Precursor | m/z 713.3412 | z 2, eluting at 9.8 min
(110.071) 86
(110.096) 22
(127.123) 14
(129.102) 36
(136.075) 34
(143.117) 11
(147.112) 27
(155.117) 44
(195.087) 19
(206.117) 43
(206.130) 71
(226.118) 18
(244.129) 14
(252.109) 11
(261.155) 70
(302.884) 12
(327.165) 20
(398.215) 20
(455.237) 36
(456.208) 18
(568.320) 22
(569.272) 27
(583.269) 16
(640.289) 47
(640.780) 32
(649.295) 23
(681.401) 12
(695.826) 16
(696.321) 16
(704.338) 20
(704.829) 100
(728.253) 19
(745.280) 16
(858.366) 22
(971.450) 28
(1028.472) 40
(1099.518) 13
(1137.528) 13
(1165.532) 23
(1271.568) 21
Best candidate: [+26.0157]-KGDEC[+57.0215]ELLGHNK
Match probability: 90%
PTMs: an acetaldehyde adduct on the N-terminus and carbamidomethylation on C5
Precursor error: -2.8 ppm
Explained intensity: 72%
Cleavages seen: 9 of 11
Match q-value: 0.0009
Source protein: Elongation factor Tu, mitochondrial (Tufm, Q8BFR5)
Peak identities:
mz,ion
110.071,H immonium
127.123,a1
129.102,y1-H2O
147.112,y1
155.117,b1
195.087,internal-GH
244.129,y2-NH3
252.109,internal-HN
261.155,y2
327.165,b3
398.215,y3
455.237,y4
456.208,b4
568.320,y5
583.269,b10 2+
640.289,b11 2+
681.401,y6
704.338,precursor-H2O 2+
704.829,precursor-NH3 2+
728.253,b6-NH3
745.280,b6
858.366,b7
971.450,b8
1028.472,b9
1099.518,y9
1137.528,a10
1165.532,b10
1271.568,y11

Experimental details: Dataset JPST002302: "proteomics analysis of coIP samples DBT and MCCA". Sample from Mus musculus. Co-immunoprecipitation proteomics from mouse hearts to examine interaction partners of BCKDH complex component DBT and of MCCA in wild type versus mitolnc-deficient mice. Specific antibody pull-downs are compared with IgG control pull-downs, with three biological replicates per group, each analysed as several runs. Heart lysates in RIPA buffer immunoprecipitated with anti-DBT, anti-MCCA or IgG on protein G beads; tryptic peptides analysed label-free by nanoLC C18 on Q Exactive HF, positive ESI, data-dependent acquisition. Experimental condition: genotype: wild type; treatment: anti-MCCA antibody pull-down. The digestion used trypsin. Note that fragmentation was by HCD.